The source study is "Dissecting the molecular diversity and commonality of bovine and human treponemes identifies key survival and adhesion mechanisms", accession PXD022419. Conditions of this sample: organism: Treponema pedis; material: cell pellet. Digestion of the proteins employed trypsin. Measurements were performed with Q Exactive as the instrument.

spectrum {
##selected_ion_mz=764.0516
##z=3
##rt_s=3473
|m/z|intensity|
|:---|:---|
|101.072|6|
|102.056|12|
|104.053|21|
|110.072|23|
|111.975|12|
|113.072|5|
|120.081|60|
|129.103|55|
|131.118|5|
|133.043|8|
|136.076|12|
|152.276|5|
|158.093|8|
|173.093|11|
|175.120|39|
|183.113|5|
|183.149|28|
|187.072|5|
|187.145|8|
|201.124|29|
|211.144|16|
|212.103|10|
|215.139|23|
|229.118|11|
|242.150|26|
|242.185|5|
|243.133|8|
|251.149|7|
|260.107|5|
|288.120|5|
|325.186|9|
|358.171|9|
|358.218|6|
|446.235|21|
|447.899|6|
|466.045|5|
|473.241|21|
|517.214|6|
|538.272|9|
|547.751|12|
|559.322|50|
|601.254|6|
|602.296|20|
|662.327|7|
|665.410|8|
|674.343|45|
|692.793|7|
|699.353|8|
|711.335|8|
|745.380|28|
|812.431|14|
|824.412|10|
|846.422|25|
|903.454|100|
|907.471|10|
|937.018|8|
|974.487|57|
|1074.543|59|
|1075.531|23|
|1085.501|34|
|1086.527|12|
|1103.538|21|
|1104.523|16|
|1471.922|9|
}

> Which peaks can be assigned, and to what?
- 175.120: y1 +R
- 446.235: y4 +AAE
- 559.322: y5 +L
- 674.343: y6 +D
- 745.380: y7 +A
- 846.422: y8 +T
- 903.454: y9 +G
- 974.487: y10 +A
- 1103.538: y11 +E
- 242.185: b2 +LK
- 602.296: b5 +EC[Carbamidomethyl]A
- 699.353: b6 +P
- 812.431: b7 +L
- 1074.543: b9 +FD
- 158.093: y1-NH3
- 358.171: y3-NH3
- 1085.501: y11-H2O
- 1086.527: y11-NH3
- 173.093: TA internal
- 183.149: PL-CO internal
- 187.072: AD internal
- 201.124: DI-CO internal
- 211.144: PL internal
- 215.139: IE-CO internal
- 229.118: DI internal
- 243.133: IE internal
- 288.120: TAD internal
- 473.241: PLFD internal
- 102.056: Imm-E
- 120.081: Imm-F
- 133.043: Imm-C(cam)

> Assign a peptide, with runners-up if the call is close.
{"LKEC[Carbamidomethyl]APLFDIEAGTADLAAER": "99%"}

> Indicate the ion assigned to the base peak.
That's y9 at m/z 903.454, in other words the last 9 residues (GTADLAAER), charge 1+.